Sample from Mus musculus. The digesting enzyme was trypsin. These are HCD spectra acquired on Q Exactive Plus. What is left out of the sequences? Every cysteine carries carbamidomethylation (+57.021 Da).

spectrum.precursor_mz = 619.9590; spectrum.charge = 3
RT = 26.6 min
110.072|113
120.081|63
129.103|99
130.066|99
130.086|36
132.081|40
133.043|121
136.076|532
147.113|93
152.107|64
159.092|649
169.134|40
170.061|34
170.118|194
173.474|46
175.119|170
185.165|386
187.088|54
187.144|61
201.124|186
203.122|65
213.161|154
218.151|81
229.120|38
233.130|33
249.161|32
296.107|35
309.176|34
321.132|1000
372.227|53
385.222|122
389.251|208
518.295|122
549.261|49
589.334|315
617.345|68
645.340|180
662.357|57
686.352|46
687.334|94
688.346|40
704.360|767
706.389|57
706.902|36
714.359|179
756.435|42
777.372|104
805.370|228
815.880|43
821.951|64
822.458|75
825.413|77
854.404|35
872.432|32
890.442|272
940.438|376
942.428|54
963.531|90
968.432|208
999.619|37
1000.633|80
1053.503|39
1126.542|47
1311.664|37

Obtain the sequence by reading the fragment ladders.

Charge 3+ and m/z 619.9590 put the neutral mass of the precursor at 1856.855 Da.

Starting from water plus a proton (19.018), the y series reads from the C-terminus:
y1 175.119: +156.101 = R
y ion 389.251: +214.132 = a gap that could be L/I + T
y ion 518.295: +129.044 = E
y ion 589.334: +71.039 = A
y ion 704.360: +115.026 = D
y ion 890.442: +186.082 = W
y ion 1053.503: +163.061 = Y
Subtracting the last y ion from MH+: 804.36 = a gap of unknown composition

For the b series, read from the N-terminus and start from a proton (1.007):
b2 229.120: +228.113 = a gap that could be D + L/I, or E + V, or M + P
b3 385.222: +156.102 = R
b5 645.340: +260.118 = a gap that could be L/I + M(+15.99), or P + Y
b6 805.370: +160.030 = C(+57.02)
b7 968.432: +163.062 = Y

Partial sequence: [228.113]R[260.118]CYWDAE[214.132]R.

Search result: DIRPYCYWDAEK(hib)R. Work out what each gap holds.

DI accounts for the 228.113 gap (calc. 228.111).
PY accounts for the 260.118 gap (calc. 260.116).
K(hib) accounts for the 214.132 gap (calc. 214.132).
The whole peptide comes to 1856.852 Da, against 1856.855 measured.

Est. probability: 90%
Assigned peaks: 175.119 y1; 389.251 y2; 518.295 y3; 589.334 y4; 704.360 y5; 890.442 y6; 1053.503 y7; 229.120 b2; 385.222 b3; 645.340 b5; 805.370 b6; 968.432 b7; 372.227 y2-NH3; 686.352 y5-H2O; 687.334 y5-NH3; 872.432 y6-H2O; 233.130 b4-NH3(2+); 201.124 a2; 617.345 a5; 777.372 a6; 940.438 a7; 133.043 C(cam) immonium; 136.076 Y immonium; 159.092 W immonium